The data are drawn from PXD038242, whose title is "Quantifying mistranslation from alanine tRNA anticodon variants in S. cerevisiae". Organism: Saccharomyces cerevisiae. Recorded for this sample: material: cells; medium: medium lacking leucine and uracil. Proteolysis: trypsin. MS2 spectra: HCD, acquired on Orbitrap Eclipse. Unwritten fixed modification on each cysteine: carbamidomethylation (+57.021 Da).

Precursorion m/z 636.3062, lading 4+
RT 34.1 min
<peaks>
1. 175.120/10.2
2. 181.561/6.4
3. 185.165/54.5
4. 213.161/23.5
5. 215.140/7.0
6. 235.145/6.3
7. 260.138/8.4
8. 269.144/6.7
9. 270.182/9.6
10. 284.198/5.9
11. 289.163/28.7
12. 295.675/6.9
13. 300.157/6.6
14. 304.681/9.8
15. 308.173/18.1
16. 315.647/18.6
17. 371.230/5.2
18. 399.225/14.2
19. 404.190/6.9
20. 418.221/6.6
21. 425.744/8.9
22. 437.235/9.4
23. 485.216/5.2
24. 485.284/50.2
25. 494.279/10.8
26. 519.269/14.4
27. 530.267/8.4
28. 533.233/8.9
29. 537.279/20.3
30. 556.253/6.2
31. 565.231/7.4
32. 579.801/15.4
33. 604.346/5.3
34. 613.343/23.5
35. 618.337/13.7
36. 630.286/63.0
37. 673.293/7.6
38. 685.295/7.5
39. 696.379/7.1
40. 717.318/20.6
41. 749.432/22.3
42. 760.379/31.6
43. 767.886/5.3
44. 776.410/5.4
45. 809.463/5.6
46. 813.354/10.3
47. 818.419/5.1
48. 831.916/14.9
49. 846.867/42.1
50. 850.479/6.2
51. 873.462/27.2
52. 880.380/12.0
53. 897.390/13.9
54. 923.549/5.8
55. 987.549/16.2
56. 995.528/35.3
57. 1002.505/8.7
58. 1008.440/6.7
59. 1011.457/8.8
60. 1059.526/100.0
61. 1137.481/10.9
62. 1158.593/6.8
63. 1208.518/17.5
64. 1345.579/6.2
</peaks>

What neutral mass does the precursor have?
2541.196 Da, the result of (m/z minus 1.00728) times 4.

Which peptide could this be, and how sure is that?
HK(+42.01)QTVLTPSYHAEQYSPEDNR
Probability: 95%

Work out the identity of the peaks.
175.120 = y1 | 289.163 = y2 | 404.190 = y3 | 533.233 = y4 | 630.286 = y5 | 315.647 = y5(2+) | 717.318 = y6 | 880.380 = y7 | 1008.440 = y8 | 1137.481 = y9 | 1208.518 = y10 | 1345.579 = y11 | 673.293 = y11(2+) | 846.867 = y14(2+) | 897.390 = y15(2+) | 308.173 = b2 | 537.279 = b4 | 269.144 = b4(2+) | 749.432 = b6 | 850.479 = b7 | 425.744 = b7(2+) | 767.886 = b13(2+) | 831.916 = b14(2+) | 418.221 = b3-H2O | 519.269 = b4-H2O | 260.138 = b4-H2O(2+) | 618.337 = b5-H2O | 215.140 = int(LT) | 485.216 = int(PSYH) | 556.253 = int(PSYHA) | 685.295 = int(PSYHAE)
Probably mixed in: IVGELM(+15.99)QPGGVR (2+, m/z 636.34): 213.161 = b2 | 270.182 = b3 | 399.225 = b4 | 485.284 = y5 | 613.343 = y6 | 760.379 = y7 | 873.462 = y8 | 1002.505 = y9 | 1059.526 = y10 | 1158.593 = y11